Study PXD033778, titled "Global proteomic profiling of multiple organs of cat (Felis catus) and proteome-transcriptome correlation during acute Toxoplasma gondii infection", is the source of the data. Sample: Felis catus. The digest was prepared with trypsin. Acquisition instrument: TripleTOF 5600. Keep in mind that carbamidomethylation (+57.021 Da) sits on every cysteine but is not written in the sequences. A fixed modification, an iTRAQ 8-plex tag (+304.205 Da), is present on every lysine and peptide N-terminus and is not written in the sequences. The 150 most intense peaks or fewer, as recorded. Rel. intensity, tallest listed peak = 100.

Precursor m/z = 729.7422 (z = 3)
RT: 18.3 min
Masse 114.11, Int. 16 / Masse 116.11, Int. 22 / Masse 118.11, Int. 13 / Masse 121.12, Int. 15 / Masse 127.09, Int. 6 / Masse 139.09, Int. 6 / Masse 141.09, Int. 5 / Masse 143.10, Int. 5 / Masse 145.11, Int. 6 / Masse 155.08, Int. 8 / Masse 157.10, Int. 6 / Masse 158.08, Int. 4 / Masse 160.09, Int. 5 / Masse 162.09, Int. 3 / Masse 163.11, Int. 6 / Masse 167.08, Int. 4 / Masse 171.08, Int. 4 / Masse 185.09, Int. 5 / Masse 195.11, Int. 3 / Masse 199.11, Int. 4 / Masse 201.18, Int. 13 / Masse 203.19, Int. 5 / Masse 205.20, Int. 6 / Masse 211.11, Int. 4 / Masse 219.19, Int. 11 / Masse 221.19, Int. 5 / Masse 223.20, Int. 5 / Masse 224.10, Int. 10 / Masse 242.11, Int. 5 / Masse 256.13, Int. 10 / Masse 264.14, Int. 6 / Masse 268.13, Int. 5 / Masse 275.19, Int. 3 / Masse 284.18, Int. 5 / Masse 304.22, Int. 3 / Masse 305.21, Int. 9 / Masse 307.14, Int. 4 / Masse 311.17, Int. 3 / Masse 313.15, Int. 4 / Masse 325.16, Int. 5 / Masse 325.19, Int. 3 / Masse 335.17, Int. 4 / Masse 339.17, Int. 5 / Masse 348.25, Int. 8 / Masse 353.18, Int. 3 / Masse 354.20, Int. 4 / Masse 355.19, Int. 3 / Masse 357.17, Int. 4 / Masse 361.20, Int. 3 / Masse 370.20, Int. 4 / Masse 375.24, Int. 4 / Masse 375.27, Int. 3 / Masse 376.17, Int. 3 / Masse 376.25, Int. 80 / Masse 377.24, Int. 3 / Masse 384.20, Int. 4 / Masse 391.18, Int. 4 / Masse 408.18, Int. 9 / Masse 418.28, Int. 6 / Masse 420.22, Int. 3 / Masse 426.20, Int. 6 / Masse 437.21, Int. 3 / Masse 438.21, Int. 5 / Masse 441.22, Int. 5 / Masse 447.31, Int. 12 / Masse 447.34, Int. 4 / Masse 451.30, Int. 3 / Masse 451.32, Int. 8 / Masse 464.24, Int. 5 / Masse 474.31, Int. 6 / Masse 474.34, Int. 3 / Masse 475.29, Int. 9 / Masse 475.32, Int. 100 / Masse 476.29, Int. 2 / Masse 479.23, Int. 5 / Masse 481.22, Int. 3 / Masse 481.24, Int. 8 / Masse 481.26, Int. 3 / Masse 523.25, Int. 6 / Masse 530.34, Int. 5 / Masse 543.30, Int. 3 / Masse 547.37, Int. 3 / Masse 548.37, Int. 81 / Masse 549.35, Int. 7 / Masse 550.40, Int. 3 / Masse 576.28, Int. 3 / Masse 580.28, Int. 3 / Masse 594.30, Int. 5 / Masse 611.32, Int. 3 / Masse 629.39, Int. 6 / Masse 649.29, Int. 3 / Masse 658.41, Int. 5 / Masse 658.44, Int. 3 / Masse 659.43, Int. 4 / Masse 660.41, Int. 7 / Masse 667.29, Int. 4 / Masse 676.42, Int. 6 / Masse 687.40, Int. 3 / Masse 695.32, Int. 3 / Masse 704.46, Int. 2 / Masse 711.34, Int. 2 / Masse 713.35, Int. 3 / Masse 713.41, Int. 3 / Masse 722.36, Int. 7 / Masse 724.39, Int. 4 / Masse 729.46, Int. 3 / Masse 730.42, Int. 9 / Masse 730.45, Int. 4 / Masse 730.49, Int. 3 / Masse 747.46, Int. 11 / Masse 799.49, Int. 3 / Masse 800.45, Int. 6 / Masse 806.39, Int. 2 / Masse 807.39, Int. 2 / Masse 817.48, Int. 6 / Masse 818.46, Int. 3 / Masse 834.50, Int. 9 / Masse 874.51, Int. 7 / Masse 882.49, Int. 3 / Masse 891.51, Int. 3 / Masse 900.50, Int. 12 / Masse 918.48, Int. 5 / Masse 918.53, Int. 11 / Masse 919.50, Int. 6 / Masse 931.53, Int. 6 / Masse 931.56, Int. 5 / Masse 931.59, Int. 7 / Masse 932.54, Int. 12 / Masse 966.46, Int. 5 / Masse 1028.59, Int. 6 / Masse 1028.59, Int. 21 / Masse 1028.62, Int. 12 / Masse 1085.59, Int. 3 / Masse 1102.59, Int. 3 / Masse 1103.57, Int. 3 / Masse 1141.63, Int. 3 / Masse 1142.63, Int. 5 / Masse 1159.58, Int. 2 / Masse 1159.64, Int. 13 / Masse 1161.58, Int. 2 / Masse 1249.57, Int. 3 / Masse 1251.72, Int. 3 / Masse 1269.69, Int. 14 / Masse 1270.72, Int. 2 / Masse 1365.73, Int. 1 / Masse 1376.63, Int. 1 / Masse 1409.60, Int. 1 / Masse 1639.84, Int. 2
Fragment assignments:
451.32	y1
548.37	y2
676.42	y3
747.46	y4
834.50	y5
931.56	y6
1028.59	y7
1269.69	y10
376.25	b1
475.32	b2
629.39	b4
817.48	b6
918.53	b7
1102.59	b9
1159.64	b10
1639.84	b15
729.46	y4-H2O
1251.72	y10-H2O
900.50	b7-H2O
1141.63	b10-H2O
348.25	a1
127.09	internal PG-CO
155.08	internal PG
167.08	internal PS-H2O
185.09	internal PS
195.11	internal PP
199.11	internal TP
224.10	internal PSG-H2O
242.11	internal PSG
481.24	internal PPSAQ
523.25	internal PSGPPS
305.21	whole tag
114.11	reporter ion
116.11	reporter ion
118.11	reporter ion
121.12	reporter ion
Best candidate: AVPGTSTPSGPPSAQPK
Estimated confidence: 0.99
Theoretical neutral mass: 2186.2157 Da
Precursor error: -5.0 ppm
Matched intensity: 52%
Cleavages seen: 13 of 16
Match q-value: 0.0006
Protein match: Epiplakin 1 (EPPK1, A0ABI7VST6)
Protein positions: 28-44
Neutral mass: 2186.205 Da
Stretches of unproven order: P3-G4, T5-S6, P8-S9